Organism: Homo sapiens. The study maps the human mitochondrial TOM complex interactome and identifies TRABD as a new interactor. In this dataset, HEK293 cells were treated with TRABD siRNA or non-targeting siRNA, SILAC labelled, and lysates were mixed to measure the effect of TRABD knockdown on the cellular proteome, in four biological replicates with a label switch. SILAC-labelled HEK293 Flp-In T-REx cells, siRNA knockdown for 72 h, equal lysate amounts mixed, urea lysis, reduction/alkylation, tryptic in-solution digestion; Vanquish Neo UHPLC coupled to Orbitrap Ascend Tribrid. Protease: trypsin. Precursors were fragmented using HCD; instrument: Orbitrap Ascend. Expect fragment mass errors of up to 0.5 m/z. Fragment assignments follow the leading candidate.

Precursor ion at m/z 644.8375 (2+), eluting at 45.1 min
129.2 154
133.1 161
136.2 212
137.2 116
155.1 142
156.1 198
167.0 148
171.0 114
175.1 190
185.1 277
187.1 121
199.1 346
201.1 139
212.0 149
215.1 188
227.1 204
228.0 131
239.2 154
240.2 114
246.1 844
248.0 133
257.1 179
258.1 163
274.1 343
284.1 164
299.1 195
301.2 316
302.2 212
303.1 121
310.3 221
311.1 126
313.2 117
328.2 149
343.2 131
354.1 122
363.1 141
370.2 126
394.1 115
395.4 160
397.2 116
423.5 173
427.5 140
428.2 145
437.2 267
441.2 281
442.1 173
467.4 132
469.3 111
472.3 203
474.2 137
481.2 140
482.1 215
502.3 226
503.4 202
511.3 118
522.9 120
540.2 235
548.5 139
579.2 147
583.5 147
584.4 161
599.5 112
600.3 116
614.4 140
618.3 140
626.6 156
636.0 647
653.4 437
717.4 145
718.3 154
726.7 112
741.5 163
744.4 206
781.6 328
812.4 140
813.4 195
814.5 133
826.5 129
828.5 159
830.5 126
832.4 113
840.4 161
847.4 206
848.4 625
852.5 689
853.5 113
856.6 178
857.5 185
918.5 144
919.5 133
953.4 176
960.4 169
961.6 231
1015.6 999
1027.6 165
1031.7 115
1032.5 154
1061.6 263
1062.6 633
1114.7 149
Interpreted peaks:
mz,ion
185.1,y1 +R[Label:13C(6)15N(4)]
313.2,y2 +Q
441.2,y3 +Q
540.2,y4 +V
653.4,y5 +L
781.6,y6 +Q
852.5,y7 +A
1015.6,y8 +Y
274.1,b2 +C[Carbamidomethyl]L
437.2,b3 +Y
848.4,b7
830.5,b7-H2O
133.1,a1
246.1,a2
636.0,parent-H2O++
136.2,imm. Y
853.5,y7 iso1
ID: C[Carbamidomethyl]LYAQLVQQR[Label:13C(6)15N(4)], probability 99%
Mods: carbamidomethylation on C1 and a heavy SILAC label on R10
Monoisotopic mass: 1287.6633 Da
Explained intensity: 33%
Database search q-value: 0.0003
Source protein: Protein ecdysoneless homolog (ECD, O95905)
Position in protein: 267-276
Precursor neutral mass: 1287.660 Da
Order taken from the database: C1-L2